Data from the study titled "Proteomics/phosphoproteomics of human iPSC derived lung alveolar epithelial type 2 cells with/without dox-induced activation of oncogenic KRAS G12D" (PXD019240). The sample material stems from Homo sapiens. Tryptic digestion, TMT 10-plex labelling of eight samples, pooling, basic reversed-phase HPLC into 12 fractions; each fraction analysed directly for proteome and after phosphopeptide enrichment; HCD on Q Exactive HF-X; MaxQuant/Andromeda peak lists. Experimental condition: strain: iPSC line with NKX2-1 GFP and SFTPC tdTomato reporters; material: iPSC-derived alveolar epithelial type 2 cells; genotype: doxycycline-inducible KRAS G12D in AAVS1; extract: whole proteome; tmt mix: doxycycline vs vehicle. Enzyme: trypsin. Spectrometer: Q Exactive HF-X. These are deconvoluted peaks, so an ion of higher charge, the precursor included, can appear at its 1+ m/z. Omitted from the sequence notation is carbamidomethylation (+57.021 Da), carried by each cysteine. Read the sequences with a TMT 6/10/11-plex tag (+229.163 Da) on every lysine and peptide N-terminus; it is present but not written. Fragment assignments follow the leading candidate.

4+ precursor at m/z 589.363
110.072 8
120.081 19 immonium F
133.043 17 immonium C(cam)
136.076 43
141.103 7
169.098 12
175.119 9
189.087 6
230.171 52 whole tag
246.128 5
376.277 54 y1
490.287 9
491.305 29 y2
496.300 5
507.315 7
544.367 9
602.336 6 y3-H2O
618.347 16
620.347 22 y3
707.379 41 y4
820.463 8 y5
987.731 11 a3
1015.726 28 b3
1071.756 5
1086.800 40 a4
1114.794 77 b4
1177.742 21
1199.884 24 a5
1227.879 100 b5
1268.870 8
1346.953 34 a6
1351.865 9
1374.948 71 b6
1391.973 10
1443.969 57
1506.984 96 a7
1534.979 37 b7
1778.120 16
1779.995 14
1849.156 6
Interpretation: KKAVLFCLSEDK (confident, 99%)
Elemental formula: C96[13C]16H188N20[15N]4O27S
Matched intensity: 73%
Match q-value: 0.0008
Protein match: Cofilin-1 (CFL1, P23528)
Protein positions: 33-44
Species: Homo sapiens
Neutral mass: 2353.423 Da
Stretches of unproven order: K1-A3